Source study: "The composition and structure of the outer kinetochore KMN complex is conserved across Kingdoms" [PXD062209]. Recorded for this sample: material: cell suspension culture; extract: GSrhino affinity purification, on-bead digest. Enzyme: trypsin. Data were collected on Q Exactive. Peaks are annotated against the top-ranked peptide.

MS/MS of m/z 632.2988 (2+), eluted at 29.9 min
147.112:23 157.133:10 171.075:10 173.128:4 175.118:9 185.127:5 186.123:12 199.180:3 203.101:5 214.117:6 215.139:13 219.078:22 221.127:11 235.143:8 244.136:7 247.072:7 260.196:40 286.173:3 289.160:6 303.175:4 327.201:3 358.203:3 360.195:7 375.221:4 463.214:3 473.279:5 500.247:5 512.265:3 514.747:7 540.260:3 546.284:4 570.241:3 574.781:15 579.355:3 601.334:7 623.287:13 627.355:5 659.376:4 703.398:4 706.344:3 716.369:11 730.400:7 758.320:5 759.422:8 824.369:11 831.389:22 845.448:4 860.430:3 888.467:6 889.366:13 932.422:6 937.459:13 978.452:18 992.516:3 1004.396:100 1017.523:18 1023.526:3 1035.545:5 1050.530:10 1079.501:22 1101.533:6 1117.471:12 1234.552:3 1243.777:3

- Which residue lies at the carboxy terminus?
  The residue is lysine (K).

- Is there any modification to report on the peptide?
  Modifications to report: none.

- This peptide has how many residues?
  Residue count: 10.

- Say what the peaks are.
  147.11 → y1
260.20 → y2
375.22 → y3
759.42 → y6
888.47 → y7
1017.52 → y8
574.78 → y9²⁺
247.07 → b2
889.37 → b7
1004.40 → b8
1117.47 → b9
358.20 → y3-NH3
500.25 → y8-H2O²⁺
219.08 → a2
623.29 → prec-H2O²⁺

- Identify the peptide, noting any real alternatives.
  DMEELRDDIK - firm

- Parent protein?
  Splicing factor Cactin (CTN, F4I2J8), residues 307 to 316 (not unique: other genes encoding it, 2).

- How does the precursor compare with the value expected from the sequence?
  The expected m/z is 632.2979, making the error +1.4 ppm.

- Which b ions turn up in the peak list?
  b2, b7, b8 and b9.

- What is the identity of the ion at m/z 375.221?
  Assignment for m/z 375.221: y3, i.e. the last 3 residues (DIK), charge 1+.